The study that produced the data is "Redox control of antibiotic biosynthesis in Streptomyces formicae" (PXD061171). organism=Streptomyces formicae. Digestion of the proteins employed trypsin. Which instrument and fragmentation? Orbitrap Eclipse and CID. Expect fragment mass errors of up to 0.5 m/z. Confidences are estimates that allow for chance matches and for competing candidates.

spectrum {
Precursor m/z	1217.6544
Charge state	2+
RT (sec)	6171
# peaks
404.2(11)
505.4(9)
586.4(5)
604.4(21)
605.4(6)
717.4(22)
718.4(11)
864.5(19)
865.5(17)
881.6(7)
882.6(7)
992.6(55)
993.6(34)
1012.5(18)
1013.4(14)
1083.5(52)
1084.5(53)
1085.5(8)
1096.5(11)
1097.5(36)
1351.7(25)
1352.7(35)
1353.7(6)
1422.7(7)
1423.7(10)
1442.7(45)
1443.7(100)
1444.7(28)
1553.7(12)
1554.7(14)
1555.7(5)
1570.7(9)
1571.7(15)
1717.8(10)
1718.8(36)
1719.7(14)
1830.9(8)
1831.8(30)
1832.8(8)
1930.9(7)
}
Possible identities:
1) (+304.21)-VTVLFQPFDAPYTYAEIR	0.90
Precursor error: +1.5 ppm; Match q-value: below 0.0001; From protein: Putative oxidoreductase (KY5_3731c, A0A291QAM4); Position in protein: 64-81; Species: Streptomyces formicae; Order not fixed by the main ion series: P7-D9, P11-R18
Labelled peaks: 1012.5 is y8, 1083.5 is y9, 1442.7 is y12, 1570.7 is y13, 1717.8 is y14, 1830.9 is y15, 404.2 is b1, 505.4 is b2, 604.4 is b3, 717.4 is b4, 864.5 is b5, 992.6 is b6, 1351.7 is b9, 1422.7 is b10, 1553.7 is y13-17, 586.4 is b3-18, 605.4 is b3 M+1, 718.4 is b4 M+1, 993.6 is b6 M+1, 1013.4 is y8 M+1, 1554.7 is y13-17 M+1